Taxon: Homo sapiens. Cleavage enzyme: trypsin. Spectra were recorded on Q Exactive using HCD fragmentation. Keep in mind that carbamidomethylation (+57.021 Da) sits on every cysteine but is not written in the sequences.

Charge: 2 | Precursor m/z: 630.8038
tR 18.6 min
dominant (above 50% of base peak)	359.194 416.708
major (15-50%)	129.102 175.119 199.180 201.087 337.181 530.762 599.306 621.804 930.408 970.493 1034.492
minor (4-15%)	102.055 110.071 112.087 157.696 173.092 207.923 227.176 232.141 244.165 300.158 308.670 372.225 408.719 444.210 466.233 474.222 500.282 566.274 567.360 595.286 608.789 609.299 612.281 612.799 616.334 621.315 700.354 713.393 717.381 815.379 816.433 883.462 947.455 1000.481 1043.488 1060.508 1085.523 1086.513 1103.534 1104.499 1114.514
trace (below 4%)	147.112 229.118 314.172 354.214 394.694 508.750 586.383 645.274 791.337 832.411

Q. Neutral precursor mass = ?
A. 1259.593 Da, which is the difference m/z − 1.00728 multiplied by 2.

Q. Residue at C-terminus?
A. Arginine, symbol R.

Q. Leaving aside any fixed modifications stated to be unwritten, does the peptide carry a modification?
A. No modifications to list.

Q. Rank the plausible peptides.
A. AELDDTPMRGR
Confidence: 99%

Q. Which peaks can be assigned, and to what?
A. 359.194 -> y6++; 416.708 -> y7++; 530.762 -> y9++; 621.804 -> precursor-H2O++; 201.087 -> b2; 599.306 -> y5-NH3; 175.119 -> y1; 930.408 -> y8-NH3; 173.092 -> a2; 1043.488 -> y9-NH3; 308.670 -> y5++; 232.141 -> y2; 700.354 -> y6-NH3; 815.379 -> y7-NH3; 616.334 -> y5; 474.222 -> y8++; 717.381 -> y6; 112.087 -> immonium R-NH3; 102.055 -> immonium E; 595.286 -> y10++; 300.158 -> y5-NH3++; 832.411 -> y7; 314.172 -> b3; 645.274 -> b6; 229.118 -> internal LD
Apparently also in the isolation window: LISSM(ox)NVQQPK (2+), giving 147.112 -> y1; 227.176 -> b2; 244.165 -> y2; 372.225 -> y3; 500.282 -> y4; 713.393 -> y6; 947.455 -> y8; 1034.492 -> y9